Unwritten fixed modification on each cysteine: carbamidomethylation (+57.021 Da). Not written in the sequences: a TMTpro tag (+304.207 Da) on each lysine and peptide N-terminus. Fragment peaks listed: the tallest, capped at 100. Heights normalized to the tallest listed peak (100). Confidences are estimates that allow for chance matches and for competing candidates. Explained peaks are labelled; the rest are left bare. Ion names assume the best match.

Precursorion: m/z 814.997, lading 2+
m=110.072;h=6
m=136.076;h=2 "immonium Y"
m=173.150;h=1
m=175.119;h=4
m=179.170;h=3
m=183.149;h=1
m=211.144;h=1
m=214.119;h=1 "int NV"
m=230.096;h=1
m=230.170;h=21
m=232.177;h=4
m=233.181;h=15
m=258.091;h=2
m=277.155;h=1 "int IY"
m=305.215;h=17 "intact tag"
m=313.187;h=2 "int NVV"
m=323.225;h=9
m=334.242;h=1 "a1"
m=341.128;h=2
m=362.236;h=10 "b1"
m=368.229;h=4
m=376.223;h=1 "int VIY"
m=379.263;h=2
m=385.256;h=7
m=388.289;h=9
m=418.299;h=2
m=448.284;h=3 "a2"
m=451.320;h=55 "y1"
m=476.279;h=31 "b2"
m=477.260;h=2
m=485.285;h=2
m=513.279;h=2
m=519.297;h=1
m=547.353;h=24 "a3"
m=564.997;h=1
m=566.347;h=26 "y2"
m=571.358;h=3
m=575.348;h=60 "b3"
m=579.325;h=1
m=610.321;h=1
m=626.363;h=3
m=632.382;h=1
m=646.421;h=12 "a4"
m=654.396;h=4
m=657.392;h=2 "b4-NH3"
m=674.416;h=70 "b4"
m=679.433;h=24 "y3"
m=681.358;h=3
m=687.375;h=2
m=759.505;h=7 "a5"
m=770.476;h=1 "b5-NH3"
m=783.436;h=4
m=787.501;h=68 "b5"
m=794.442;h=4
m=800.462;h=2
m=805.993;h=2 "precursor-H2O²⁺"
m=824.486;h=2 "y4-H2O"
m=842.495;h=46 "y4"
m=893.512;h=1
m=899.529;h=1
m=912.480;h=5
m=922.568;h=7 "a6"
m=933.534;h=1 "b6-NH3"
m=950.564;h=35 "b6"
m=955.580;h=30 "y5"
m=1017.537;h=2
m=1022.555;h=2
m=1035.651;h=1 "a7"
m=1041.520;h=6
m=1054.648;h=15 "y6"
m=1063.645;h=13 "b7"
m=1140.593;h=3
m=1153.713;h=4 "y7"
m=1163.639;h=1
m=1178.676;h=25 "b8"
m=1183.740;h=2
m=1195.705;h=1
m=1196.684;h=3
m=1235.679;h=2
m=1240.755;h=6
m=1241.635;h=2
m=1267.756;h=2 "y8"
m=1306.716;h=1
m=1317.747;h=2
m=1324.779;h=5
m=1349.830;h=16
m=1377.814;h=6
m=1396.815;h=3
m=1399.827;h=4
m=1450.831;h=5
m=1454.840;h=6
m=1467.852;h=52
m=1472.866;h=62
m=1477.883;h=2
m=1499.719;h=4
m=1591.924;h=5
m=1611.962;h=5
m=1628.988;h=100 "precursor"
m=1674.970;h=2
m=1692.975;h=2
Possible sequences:
* GNVVIYLDK | near certain
Formula: C63[13C]14H127N13[15N]4O20 | Protein: Complement C3 (C3, A0A9F2KVZ1) | Residues: 1431-1439 | Protein's organism: Python bivittatus | Neutral mass: 1627.979 Da | Residues the ladder does not order: none

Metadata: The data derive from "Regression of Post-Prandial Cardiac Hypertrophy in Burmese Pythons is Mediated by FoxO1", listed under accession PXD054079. The sample originates from Python bivittatus. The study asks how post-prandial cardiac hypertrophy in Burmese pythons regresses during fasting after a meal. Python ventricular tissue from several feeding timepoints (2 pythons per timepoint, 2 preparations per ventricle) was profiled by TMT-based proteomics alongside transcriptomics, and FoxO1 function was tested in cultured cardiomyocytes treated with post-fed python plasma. Recorded for this sample: material: heart ventricle tissue; mixed: pooled feeding timepoints (TMT multiplex). The peptides result from digestion with trypsin. MS instrument: Q Exactive HF-X. Fragment peaks have been charge-reduced to 1+ wherever their charge could be determined.